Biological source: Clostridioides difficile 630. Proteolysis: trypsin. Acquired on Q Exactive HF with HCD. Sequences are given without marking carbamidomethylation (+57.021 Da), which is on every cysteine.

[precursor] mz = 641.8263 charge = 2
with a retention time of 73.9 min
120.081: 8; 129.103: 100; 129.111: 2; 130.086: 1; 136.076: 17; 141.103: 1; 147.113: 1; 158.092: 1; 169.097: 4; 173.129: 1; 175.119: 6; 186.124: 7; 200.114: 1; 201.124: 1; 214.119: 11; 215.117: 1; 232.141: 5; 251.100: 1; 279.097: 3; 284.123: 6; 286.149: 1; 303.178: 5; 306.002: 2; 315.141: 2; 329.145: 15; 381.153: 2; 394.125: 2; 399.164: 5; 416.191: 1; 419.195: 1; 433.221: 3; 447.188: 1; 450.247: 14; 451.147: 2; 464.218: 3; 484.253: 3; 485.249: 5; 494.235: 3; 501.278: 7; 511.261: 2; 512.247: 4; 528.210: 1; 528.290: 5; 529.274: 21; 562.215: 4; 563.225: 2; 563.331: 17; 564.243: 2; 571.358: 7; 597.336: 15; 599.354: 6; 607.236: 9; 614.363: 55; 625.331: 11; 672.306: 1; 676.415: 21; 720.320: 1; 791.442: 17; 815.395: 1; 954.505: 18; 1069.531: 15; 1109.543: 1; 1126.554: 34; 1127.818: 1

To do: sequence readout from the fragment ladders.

Since the precursor at m/z 641.8263 has charge 2+, its neutral mass is 1281.638 Da.

Stepping through the y ions from the C-terminus, beginning from water plus a proton (19.018):
y1 175.119: +156.101 = R
y2 232.141: +57.022 = G
y3 303.178: +71.037 = A
y4 450.247: +147.069 = F
y5 563.331: +113.084 = L/I
y6 676.415: +113.084 = L/I
y7 791.442: +115.027 = D
y8 954.505: +163.063 = Y
y9 1069.531: +115.026 = D
y10 1126.554: +57.023 = G
Interval from the last y ion to the full peptide (MH+): 156.09 = possibly R, or G + V

Reading the b ions from the N-terminus, with a proton (1.007) as the start:
b2 214.119: +213.112 = possibly G + R, or N + V
b3 329.145: +115.026 = D
b5 607.236: +278.091 = possibly D + Y, or F + M, or M + M(+15.99)
b6 720.320: +113.084 = L/I

The steps fix [156.09 Da]GDYDLLFAGR, where a mass stands for residues that they leave open. L is written for L/I.

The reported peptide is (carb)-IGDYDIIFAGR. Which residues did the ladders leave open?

The gap of 156.09 is (carb)-I, calculated 156.090.
Peptide mass: 1281.635 Da (calculated).

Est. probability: 0.90
Annotation: y1 +R 175.119, y2 +G 232.141, y3 +A 303.178, y4 +F 450.247, y5 +I 563.331, y6 +I 676.415, y7 +D 791.442, y8 +Y 954.505, y9 +D 1069.531, y10 +G 1126.554, b2 +(carb)-IG 214.119, b3 +D 329.145, b5 +YD 607.236, b6 +I 720.320, y1-NH3 158.092, y2-NH3 215.117, y3-NH3 286.149, y4-NH3 433.221, b7-H2O 815.395, a1 129.103, a2 186.124, int(DY) 279.097, int(DYD) 394.125, int(GDYD) 451.147, immonium F 120.081, immonium Y 136.076